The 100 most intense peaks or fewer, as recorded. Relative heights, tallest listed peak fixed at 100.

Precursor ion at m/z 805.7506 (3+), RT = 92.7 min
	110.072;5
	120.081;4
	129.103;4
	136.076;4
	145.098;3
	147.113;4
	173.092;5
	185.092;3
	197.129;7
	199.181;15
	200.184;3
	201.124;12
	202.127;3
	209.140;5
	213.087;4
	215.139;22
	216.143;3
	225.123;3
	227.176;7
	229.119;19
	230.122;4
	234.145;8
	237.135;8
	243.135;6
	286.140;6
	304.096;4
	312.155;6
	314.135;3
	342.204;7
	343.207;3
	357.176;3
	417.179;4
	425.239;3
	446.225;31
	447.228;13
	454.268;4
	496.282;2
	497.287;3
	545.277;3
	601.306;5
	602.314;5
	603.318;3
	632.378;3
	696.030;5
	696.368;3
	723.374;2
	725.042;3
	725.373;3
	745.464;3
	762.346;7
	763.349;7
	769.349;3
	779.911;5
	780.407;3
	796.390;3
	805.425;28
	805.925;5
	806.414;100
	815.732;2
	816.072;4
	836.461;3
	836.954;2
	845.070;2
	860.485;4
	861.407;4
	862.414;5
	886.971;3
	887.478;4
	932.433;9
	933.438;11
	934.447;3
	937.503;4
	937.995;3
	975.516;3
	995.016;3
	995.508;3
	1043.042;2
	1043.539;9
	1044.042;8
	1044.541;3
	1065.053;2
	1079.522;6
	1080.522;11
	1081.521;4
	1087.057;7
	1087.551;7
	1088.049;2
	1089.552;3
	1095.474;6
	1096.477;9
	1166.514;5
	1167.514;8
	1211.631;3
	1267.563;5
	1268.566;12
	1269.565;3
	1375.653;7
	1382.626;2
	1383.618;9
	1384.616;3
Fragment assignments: 215.14 a2, 1043.54 y18 2+, 1044.04 y18 2+ isotope, 1087.06 y19 2+, 342.20 int LLD, 1087.55 y19 2+ isotope, 312.16 b3-H2O, 243.14 b2, 696.03 y18 3+, 779.91 y13 2+, 129.10 y1-H2O, 860.49 y7, 937.50 y16 2+, 147.11 y1, 887.48 y15 2+ isotope, 1089.55 y9, 696.37 y18 3+ isotope, 886.97 y15 2+, 343.21 int LLD isotope, 975.52 y8, 314.14 int PDT, 780.41 y13 2+ isotope, 745.46 y6, 995.02 y17 2+, 1044.54 y18 2+ 2nd isotope, 836.46 y14 2+, 225.12 b2-H2O, 357.18 int DLQ, 725.37 y19 3+ isotope, 216.14 a2 isotope, 632.38 y5, 545.28 y9 2+, 725.04 y19 3+, 723.37 y12 2+, 1088.05 y19 2+ 2nd isotope
Call: EISPDTTLLDLQNN(deam)DISELRK (prob. 95%)
Modifications: deamidation on N14
Chemical formula: C102H171N27O40
Mass error: +5.1 ppm
Organism: Mus musculus
Measured neutral mass: 2414.230 Da

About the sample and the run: The sample analysed here came from Mus musculus. Proximal and distal colonic epithelium of healthy wild-type mice were compared using a combined metabolomics, lipidomics and proteomics workflow. Each colon region was sampled from four mice in three biopsies each. The proteomics data are label-free. Experimental condition: genotype: wild type; health: healthy. Proteolysis: trypsin. Run on Q Exactive HF-X, fragmented with HCD.